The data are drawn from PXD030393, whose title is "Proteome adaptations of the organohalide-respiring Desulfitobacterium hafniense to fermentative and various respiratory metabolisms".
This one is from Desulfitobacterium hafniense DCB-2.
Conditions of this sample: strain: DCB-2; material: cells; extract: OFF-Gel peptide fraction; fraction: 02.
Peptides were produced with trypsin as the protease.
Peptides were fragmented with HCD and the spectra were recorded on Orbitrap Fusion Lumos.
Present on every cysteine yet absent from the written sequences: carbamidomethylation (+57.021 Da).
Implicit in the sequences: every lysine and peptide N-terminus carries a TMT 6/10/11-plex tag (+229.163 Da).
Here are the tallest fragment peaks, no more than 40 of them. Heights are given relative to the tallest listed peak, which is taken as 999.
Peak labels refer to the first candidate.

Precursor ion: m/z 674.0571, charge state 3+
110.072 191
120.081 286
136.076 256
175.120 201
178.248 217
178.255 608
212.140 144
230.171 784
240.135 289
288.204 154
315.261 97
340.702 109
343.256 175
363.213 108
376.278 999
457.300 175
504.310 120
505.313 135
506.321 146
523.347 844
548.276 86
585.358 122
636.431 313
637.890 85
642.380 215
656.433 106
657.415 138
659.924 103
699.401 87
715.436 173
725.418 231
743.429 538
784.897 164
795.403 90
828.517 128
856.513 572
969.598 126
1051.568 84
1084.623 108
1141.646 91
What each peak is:
ion	m/z
y1 +K	376.278
y2 +F	523.347
y3 +L	636.431
y7	1051.568
b1 +L	343.256
b2 +N	457.300
b3 +Q	585.358
b4 +G	642.380
b5 +T	743.429
b6 +L	856.513
b7 +L	969.598
b8 +D	1084.623
b9 +G	1141.646
y2-17	506.321
b5-18	725.418
a1	315.261
a5	715.436
a6	828.517
imm(F)	120.081
intact tag	230.171
Matches:
1. LNQGTLLDGNELFK | near certain, 99%
Mods: only the fixed ones
Calculated monoisotopic mass: 2019.1406 Da
Backbone bonds with an ion: 12 of 13
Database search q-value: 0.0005
Species: Desulfitobacterium hafniense
Measured neutral mass: 2019.149 Da